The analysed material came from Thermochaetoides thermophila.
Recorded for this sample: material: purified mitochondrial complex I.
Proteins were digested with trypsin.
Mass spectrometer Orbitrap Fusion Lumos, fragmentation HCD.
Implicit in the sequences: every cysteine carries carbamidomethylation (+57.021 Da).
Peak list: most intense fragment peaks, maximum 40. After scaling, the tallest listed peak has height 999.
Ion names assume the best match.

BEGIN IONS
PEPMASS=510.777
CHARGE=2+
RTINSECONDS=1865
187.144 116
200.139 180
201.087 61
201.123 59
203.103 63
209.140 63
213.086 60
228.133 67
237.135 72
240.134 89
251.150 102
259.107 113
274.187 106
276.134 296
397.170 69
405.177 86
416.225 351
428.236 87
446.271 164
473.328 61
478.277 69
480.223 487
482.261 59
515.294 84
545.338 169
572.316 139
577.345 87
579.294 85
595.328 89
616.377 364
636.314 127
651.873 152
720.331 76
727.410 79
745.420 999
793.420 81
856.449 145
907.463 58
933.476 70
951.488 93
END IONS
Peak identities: 446.271 = y4+; 545.338 = y5+; 616.377 = y6+; 745.420 = y7+; 276.134 = b2+; 405.177 = b3+; 727.410 = y7-H2O+; 856.449 = y8-NH3+; 428.236 = y8-H2O++; 259.107 = b2-NH3+; 201.087 = int EA; 201.123 = int SL
Ranking:
1. FQEAVASLR: 0.99
Elemental formula: C45H73N13O14
Calculated mass: 1019.5400 Da
Protein: Isocitrate dehydrogenase [NAD] subunit 1, mitochondrial (CTHT_0055800, G0SC38)
Residues: 107-115
Observed mass: 1019.539 Da
Order not fixed by the main ion series: F1-Q2, A6-R9